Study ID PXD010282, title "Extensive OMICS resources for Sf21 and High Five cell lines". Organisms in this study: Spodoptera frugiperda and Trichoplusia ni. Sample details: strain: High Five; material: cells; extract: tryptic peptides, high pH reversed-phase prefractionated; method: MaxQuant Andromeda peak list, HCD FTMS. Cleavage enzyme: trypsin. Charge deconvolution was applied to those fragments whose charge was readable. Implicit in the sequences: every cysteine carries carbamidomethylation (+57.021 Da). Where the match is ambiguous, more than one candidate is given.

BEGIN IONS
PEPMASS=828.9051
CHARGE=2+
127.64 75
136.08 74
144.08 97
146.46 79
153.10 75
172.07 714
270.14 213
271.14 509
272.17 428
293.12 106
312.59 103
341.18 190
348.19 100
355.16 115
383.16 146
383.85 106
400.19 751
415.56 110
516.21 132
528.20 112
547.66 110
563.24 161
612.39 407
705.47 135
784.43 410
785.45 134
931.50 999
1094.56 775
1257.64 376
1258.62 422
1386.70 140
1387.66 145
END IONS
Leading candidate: [Carbamyl]-QVEYYFGDLNLPR - 90%
Backbone bonds with an ion: 8 of 12 | Precursor neutral mass: 1655.796 Da | Order taken from the database: G7-D8, L9-L11, P12-R13
Annotation:
| m/z | ion |
|---|---|
| 931.50 | y8 |
| 1094.56 | y9 |
| 400.19 | b3 |
| 172.07 | b1 |
| 271.14 | b2 |
| 272.17 | y2 |
| 784.43 | y7 |
| 612.39 | y5 |
| 1257.64 | y10 |
| 563.24 | b4 |
| 383.16 | b3-NH3 |
| 293.12 | EY internal |
| 144.08 | a1 |
| 136.08 | imm Y |